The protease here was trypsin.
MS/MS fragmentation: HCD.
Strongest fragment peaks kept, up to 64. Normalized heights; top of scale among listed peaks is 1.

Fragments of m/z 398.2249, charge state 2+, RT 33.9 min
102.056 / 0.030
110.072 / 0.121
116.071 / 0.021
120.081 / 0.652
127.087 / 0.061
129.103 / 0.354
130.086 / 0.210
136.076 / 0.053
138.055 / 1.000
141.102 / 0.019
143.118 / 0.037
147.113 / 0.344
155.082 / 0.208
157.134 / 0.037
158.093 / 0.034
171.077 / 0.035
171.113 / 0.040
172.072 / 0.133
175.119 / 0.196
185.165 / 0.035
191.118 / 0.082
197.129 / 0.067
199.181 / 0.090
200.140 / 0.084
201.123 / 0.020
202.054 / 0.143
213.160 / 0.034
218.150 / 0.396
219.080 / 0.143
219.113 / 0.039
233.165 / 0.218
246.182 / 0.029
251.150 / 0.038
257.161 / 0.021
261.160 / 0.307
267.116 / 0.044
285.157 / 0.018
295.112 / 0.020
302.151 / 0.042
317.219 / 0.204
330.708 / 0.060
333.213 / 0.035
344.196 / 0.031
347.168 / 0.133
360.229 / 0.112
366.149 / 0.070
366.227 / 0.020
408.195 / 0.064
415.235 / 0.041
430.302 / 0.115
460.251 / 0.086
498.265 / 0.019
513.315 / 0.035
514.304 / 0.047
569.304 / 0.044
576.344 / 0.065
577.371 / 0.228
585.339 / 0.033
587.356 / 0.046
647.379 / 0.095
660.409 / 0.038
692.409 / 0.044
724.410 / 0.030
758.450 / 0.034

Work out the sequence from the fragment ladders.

At charge 2+, a precursor m/z of 398.2249 gives a neutral mass of 794.435 Da.

y series, C-terminal end first, starting from the mass of water plus a proton (19.018):
y1 147.113: +128.095 = K
y2 218.150: +71.037 = A
y3 317.219: +99.069 = V
y4 430.302: +113.083 = L/I
y5 577.371: +147.069 = F
y6 724.410: +147.039 = M(+15.99)
The gap from the last y ion to the whole peptide (MH+) is 71.03, which corresponds to A

b ladder from the N-terminus, baseline proton = 1.007:
b2 219.080: +218.073 = possibly A + M(+15.99), or M + S (order not shown)
b3 366.149: +147.069 = F

Peptide matched to the spectrum: AM[Oxidation]FLVAK, computed mass 794.436 Da. The mass differences alone cannot distinguish L from I.

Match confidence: 99%
Fragment assignments: y1 +K 147.113 | y2 +A 218.150 | y3 +V 317.219 | y4 +L 430.302 | y5 +F 577.371 | y6 +M[Oxidation] 724.410 | b2 +AM[Oxidation] 219.080 | b3 +F 366.149 | y1-18 129.103 | y1-17 130.086 | y2-18 200.140 | y2-17 201.123 | y6-64 660.409 | b2-64 155.082 | b3-64 302.151 | b4-64 415.235 | b5-64 514.304 | b6-64 585.339 | precursor-64^2 366.227 | internal FLV 360.229 | internal M[Oxidation]FL 408.195 | imm. F 120.081